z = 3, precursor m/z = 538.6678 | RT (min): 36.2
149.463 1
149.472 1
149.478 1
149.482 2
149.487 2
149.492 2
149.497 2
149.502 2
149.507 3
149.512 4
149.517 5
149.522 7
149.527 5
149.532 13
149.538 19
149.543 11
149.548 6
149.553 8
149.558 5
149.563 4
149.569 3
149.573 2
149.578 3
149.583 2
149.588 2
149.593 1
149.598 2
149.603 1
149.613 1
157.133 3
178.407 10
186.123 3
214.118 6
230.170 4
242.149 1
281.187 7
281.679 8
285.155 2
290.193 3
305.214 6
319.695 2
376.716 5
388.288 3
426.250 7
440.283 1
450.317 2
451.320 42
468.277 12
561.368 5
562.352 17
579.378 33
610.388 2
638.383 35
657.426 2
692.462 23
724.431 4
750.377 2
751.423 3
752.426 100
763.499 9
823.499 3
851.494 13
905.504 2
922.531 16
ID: (tmtpro)-YAVNVALQK(tmtpro)
Certainty: near certain
PTMs: a TMTpro tag on the N-terminus and a TMTpro tag on K9; Molecular formula: C62[13C]14H126N14[15N]4O19; Calculated mass: 1612.9798 Da; Matched intensity: 67%; Backbone bonds with an ion: 7 of 8; Protein match: Fanconi anemia group I protein (FANCI, Q9NVI1); Taxon: Homo sapiens; Neutral mass: 1612.982 Da; Order not shown by the fragments: A2-V3
What each peak is:
186.12	internal VN-28
214.12	internal VN
242.15	internal LQ
281.68	y2-17^2
285.16	internal AVN
290.19	y2^2
305.21	tag ion
440.28	a1
451.32	y1
468.28	b1
561.37	y2-18
562.35	y2-17
579.38	y2
610.39	a3
638.38	b3
692.46	y3
724.43	a4
752.43	b4
763.50	y4
823.50	a5
851.49	b5
905.50	b6-17
922.53	b6

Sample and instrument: Species: Homo sapiens. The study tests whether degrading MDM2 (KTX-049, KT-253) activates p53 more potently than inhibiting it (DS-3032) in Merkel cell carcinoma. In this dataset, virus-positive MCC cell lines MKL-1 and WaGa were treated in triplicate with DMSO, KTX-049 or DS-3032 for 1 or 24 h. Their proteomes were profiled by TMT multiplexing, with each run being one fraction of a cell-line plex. Proteins were subjected to digestion with trypsin. The mass spectrometer used was Orbitrap Fusion Lumos, with HCD as the fragmentation method.